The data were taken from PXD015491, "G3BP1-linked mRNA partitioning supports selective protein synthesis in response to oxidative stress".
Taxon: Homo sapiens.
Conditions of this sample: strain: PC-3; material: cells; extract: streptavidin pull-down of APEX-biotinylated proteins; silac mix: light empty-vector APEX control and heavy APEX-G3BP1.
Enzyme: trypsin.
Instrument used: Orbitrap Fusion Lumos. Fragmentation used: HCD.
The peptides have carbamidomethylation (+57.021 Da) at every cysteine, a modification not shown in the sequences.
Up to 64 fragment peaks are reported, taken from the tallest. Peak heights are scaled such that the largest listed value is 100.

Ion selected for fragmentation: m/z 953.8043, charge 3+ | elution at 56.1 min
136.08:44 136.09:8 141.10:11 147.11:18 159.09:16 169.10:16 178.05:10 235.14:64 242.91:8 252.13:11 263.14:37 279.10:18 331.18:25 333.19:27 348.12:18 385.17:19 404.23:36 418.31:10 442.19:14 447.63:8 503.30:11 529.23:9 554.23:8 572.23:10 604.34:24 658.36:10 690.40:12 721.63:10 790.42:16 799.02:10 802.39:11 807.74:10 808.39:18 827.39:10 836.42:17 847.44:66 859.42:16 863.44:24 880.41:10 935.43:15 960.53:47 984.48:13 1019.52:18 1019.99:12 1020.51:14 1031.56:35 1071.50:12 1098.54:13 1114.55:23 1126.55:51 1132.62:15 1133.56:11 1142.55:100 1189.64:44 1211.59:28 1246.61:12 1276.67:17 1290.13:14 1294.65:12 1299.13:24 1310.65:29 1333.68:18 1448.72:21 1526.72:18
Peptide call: none found
Precursor neutral mass: 2858.391 Da